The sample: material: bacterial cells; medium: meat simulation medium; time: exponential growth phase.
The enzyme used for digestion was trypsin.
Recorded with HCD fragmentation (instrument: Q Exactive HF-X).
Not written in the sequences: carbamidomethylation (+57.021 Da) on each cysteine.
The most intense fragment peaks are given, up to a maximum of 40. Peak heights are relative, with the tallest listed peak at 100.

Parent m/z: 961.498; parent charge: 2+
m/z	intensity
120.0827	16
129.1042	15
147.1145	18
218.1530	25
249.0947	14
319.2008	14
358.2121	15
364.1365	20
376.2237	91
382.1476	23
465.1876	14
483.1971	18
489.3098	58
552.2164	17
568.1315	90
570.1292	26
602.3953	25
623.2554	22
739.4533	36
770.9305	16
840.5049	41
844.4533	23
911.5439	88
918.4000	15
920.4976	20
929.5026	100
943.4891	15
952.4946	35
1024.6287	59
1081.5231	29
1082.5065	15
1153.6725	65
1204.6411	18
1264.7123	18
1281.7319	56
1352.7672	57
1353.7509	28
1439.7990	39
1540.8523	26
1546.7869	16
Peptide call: FSM[Oxidation]TSAQEIATHIIGTAK (confidence 70%); or FSM[Oxidation]TSAQEIATHILGTAK (confidence 30%)
Precursor neutral mass: 1920.981 Da
Matched peaks under the best match: 120.0827 imm F, 129.1042 y1-H2O, 147.1145 y1, 218.1530 y2, 249.0947 int(M[Oxidation]T), 319.2008 y3, 358.2121 y4-H2O, 364.1365 b3-H2O, 376.2237 y4, 382.1476 b3, 465.1876 b4-H2O, 483.1971 b4, 489.3098 y5, 552.2164 b5-H2O, 602.3953 y6, 623.2554 b6-H2O, 739.4533 y7, 770.9305 y15^2, 840.5049 y8, 844.4533 y16^2, 911.5439 y9, 929.5026 prec-CH4SO^2, 952.4946 prec-H2O^2, 1024.6287 y10, 1153.6725 y11, 1264.7123 y12-NH3, 1281.7319 y12, 1352.7672 y13, 1439.7990 y14, 1540.8523 y15, 1546.7869 b14